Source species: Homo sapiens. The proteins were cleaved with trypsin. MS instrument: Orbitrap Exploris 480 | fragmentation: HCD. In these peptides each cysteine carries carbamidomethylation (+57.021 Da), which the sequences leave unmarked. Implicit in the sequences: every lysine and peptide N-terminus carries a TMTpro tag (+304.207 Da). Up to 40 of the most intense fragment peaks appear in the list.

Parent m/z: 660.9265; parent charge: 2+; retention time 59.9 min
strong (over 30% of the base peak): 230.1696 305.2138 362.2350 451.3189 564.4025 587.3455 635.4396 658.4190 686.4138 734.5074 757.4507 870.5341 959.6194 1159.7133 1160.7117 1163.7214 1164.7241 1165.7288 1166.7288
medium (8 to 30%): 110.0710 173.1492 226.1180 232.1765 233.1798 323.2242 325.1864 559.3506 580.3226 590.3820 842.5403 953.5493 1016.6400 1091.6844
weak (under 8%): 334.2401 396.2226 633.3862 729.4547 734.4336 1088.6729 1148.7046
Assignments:
* 451.3189 = y1
* 564.4025 = y2
* 635.4396 = y3
* 734.5074 = y4
* 959.6194 = y6
* 362.2350 = b1
* 587.3455 = b3
* 686.4138 = b4
* 757.4507 = b5
* 870.5341 = b6
* 334.2401 = a1
* 559.3506 = a3
* 658.4190 = a4
* 729.4547 = a5
* 842.5403 = a6
* 226.1180 = PQ internal
* 325.1864 = PQV internal
* 396.2226 = PQVA internal
* 305.2138 = tag ion
Ranked matches: {"GPQVALK": "confident"}
PTMs: only the fixed ones
Molecular formula: C48[13C]14H107N11[15N]4O15
Monoisotopic mass: 1319.8422 Da
Precursor error: -2.9 ppm
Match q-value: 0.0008
Neutral mass: 1319.838 Da